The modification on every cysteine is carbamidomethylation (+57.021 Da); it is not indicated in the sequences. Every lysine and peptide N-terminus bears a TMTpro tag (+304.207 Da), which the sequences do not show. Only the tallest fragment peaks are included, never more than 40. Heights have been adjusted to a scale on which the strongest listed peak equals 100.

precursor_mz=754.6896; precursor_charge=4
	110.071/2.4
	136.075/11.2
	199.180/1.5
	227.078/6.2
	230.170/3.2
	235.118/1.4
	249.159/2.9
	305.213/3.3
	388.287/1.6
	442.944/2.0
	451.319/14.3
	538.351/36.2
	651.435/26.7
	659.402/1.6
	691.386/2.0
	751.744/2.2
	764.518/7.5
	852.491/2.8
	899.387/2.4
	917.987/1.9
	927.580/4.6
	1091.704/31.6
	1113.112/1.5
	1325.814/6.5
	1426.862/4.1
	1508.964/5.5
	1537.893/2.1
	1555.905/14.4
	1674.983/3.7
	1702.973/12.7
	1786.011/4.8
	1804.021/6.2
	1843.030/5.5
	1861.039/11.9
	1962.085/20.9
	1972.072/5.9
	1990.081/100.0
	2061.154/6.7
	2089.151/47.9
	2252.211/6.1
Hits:
1. PGSIKPHTEFTGEVYILSK 98%
Chemical formula: C121[13C]21H226N26[15N]6O38
Calculated monoisotopic mass: 3014.7262 Da
Observed mass: 3014.729 Da
Residues whose order the peaks leave open: P1-I4, P6-H7
Explained peaks: 110.07 [immonium H]; 136.08 [immonium Y]; 235.12 [int(PH)]; 305.21 [intact tag]; 451.32 [y1]; 538.35 [y2]; 651.44 [y3]; 659.40 [b4]; 764.52 [y4]; 927.58 [y5]; 1091.70 [b5]; 1325.81 [b7]; 1426.86 [b8]; 1537.89 [b9-H2O]; 1555.91 [b9]; 1674.98 [a10]; 1702.97 [b10]; 1786.01 [b11-H2O]; 1804.02 [b11]; 1843.03 [b12-H2O]; 1861.04 [b12]; 1962.09 [a13]; 1972.07 [b13-H2O]; 1990.08 [b13]; 2061.15 [a14]; 2089.15 [b14]; 2252.21 [b15]

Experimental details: The protease used was trypsin. The mass spectrometer was Orbitrap Exploris 480. Fragment m/z values are singly charged equivalents where a charge could be assigned, and as recorded otherwise.